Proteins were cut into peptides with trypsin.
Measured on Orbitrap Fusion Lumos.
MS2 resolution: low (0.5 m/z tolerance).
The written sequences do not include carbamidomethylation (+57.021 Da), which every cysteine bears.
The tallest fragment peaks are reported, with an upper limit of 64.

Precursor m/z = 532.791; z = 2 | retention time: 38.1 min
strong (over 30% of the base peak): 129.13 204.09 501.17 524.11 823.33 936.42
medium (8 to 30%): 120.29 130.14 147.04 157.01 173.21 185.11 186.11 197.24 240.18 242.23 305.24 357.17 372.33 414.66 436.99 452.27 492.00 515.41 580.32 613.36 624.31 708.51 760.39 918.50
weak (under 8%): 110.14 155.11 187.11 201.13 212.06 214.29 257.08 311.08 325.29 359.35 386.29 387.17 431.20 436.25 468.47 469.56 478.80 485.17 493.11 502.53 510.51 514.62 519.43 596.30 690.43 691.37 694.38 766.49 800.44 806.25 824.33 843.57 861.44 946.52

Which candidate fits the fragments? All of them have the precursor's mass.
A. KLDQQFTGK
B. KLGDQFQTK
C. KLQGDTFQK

Answer A: KLDQQFTGK. Counting the matched b and y ions gives 17 for A, 8 for B and 7 for C.

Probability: 0.99
Fragment assignments: y1-H2O+ 129.13, y7+ 823.33, y8+ 936.42, prec-H2O++ 524.11, y2+ 204.09, y1+ 147.04, y3+ 305.24, y6+ 708.51, b3+ 357.17, y4+ 452.27, y2-H2O+ 186.11, b2+ 242.23, b6+ 760.39, y5+ 580.32, b8+ 918.50, b5+ 613.36, b7+ 861.44, y7+ isotope 824.33, b5-NH3+ 596.30, b7-H2O+ 843.57, b4+ 485.17, y6-H2O+ 690.43, a2+ 214.29